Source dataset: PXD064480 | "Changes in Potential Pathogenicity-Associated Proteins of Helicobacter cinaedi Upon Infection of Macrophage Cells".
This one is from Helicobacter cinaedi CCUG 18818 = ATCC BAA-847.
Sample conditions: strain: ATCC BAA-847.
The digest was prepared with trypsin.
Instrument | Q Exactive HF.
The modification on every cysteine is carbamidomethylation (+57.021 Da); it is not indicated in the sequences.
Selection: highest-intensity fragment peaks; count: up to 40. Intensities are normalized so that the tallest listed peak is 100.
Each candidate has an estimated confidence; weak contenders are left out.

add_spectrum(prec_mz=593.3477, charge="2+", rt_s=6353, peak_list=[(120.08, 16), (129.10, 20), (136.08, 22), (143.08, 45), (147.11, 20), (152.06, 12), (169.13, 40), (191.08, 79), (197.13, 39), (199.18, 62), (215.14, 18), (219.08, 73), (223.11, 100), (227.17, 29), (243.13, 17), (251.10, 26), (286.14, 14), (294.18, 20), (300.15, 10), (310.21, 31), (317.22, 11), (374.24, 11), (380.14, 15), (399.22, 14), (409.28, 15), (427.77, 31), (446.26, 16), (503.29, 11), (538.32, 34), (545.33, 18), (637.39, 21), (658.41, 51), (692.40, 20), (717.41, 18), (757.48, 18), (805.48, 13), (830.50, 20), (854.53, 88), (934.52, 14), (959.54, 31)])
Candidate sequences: {"SMIPVIVEVAK": "99%"}
Formula: C54H96N12O15S | Theoretical neutral mass: 1184.6839 Da | Intensity explained: 47% | Bonds covered: 8 of 10 | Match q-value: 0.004 | From protein: C4-dicarboxylate transporter DcuA (HCBAA847_2141, A0AAI8QHT3) | Protein's organism: Helicobacter cinaedi | Measured neutral mass: 1184.681 Da | Specificity: one end was not made by the enzyme
Fragment annotation:
- 147.11: y1
- 317.22: y3
- 446.26: y4
- 545.33: y5
- 658.41: y6
- 757.48: y7
- 854.53: y8
- 427.77: y8^2+
- 219.08: b2
- 129.10: y1-H2O
- 191.08: a2
- 300.15: EVA internal
- 310.21: IPV internal
- 399.22: VEVA internal
- 409.28: PVIV internal
- 538.32: PVIVE internal
- 637.39: PVIVEV internal